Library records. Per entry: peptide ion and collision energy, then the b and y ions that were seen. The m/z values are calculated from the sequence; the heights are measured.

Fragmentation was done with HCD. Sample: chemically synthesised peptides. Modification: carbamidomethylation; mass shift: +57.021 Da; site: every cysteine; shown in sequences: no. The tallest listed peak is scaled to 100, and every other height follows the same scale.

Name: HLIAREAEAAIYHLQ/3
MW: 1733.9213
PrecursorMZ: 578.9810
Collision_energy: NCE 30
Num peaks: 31
147.076 48 y1
251.150 72 b2
260.160 48 y2
296.190 2 b5^2+
337.187 1 y5^2+
360.711 2 b6^2+
364.234 6 b3
396.230 4 b7^2+
397.219 21 y3
460.751 10 b8^2+
496.270 19 b9^2+
531.788 94 b10^2+
560.283 13 y4
588.330 100 b11^2+
650.836 2 y11^2+
669.862 69 b12^2+
673.367 5 y5
686.354 12 y12^2+
738.391 18 b13^2+
742.896 79 y13^2+
744.404 5 y6
794.933 4 b14^2+
799.438 42 y14^2+
815.441 6 y7
920.495 2 b8
944.484 1 y8
991.532 1 b9
1062.569 12 b10
1144.563 1 y10
1175.653 11 b11
1338.716 14 b12

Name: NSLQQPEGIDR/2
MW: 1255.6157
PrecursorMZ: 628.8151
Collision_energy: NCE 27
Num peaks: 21
175.119 4 y1
202.082 14 b2
290.146 8 y2
315.166 25 b3
343.677 2 y6^2+
407.706 1 y7^2+
443.225 12 b4
460.251 11 y4
471.736 4 y8^2+
528.278 5 y9^2+
571.283 12 b5
571.794 2 y10^2+
589.294 3 y5
668.336 1 b6
686.347 100 y6
797.379 10 b7
814.405 32 y7
942.464 29 y8
967.484 1 b9
1055.548 7 y9
1082.511 1 b10

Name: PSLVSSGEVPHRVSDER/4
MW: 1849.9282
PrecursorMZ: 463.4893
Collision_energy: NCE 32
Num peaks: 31
175.119 8 y1
185.092 8 b2
298.176 13 b3
300.155 1 y7^3+
304.162 61 y2
332.505 24 y8^3+
365.528 2 y9^3+
381.199 2 y6^2+
397.245 10 b4
416.223 1 b12^3+
419.188 1 y3
427.550 1 y11^3+
449.246 1 b13^3+
449.728 10 y7^2+
456.560 1 y12^3+
484.277 3 b5
485.571 1 y13^3+
498.254 100 y8^2+
506.221 1 y4
547.789 13 y9^2+
556.288 1 y15^3+
571.309 1 b6
585.299 1 y16^3+
605.289 2 y5
612.310 5 y10^2+
628.330 3 b7
640.821 12 y11^2+
684.337 9 y12^2+
727.853 14 y13^2+
757.373 8 b8
777.387 5 y14^2+

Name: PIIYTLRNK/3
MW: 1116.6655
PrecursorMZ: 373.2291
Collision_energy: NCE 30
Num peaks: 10
147.113 52 y1
211.144 27 b2
261.156 12 y2
324.228 10 b3
397.730 37 y6^2+
417.257 13 y3
454.272 26 y7^2+
631.389 58 y5
794.452 100 y6
907.536 11 y7

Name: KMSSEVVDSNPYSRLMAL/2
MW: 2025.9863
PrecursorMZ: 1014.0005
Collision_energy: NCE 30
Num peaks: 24
132.102 5 y1
203.139 5 y2
260.143 25 b2
347.175 20 b3
434.207 10 b4
563.249 33 b5
603.365 10 y5
662.318 49 b6
690.397 21 y6
761.386 39 b7
790.872 19 b14^2+
847.414 27 b15^2+
853.460 5 y7
876.413 49 b8
912.935 50 b16^2+
948.453 49 b17^2+
950.513 100 y8
963.445 10 b9
1064.556 24 y9
1077.488 21 b10
1151.588 80 y10
1266.615 56 y11
1365.683 48 y12
1464.752 17 y13